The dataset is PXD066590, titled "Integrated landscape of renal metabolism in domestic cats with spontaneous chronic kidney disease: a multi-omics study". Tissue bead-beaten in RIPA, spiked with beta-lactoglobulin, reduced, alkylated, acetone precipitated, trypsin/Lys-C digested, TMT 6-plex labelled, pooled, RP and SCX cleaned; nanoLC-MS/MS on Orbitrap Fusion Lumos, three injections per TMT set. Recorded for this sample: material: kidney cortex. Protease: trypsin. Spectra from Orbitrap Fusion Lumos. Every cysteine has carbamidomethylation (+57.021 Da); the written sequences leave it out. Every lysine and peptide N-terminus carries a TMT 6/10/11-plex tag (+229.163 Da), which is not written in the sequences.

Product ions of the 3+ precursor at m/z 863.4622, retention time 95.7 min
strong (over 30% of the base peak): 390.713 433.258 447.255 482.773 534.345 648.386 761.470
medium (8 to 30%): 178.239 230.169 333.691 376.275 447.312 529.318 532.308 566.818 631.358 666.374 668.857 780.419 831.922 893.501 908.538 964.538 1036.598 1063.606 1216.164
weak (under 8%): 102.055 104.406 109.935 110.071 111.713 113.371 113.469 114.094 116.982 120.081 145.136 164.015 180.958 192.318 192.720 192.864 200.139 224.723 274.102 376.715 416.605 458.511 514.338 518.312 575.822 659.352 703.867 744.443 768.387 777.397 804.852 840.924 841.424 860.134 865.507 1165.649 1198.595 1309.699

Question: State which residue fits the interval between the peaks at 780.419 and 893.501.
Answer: Observed 113.082, residue mass 113.084, matched to leucine or isoleucine (L/I).

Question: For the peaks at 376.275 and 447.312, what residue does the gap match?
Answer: The gap is 71.037, which matches alanine (A), residue mass 71.037.

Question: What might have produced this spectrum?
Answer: LGEHNIAVSEGSEQFINSAK, probability 99%

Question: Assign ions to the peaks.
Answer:
- 102.055: imm E
- 110.071: imm H
- 120.081: imm F
- 230.169: tag ion
- 274.102: int SEG
- 333.691: b4++
- 376.275: y1
- 390.713: b5++
- 447.255: b6++
- 447.312: y2
- 482.773: b7++
- 529.318: b3
- 532.308: b8++
- 534.345: y3
- 566.818: b9-H2O++
- 575.822: b9++
- 631.358: y4-NH3
- 648.386: y4
- 666.374: b4
- 668.857: b11++
- 744.443: y5-NH3
- 761.470: y5
- 780.419: b5
- 831.922: b14-H2O++
- 840.924: b14++
- 841.424: b14++ iso1
- 865.507: a6
- 893.501: b6
- 908.538: y6
- 964.538: b7
- 1036.598: y7
- 1063.606: b8
- 1165.649: y8
- 1309.699: y10

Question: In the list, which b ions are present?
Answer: b3, b4, b5, b6, b7, b8, b9, b11 and b14.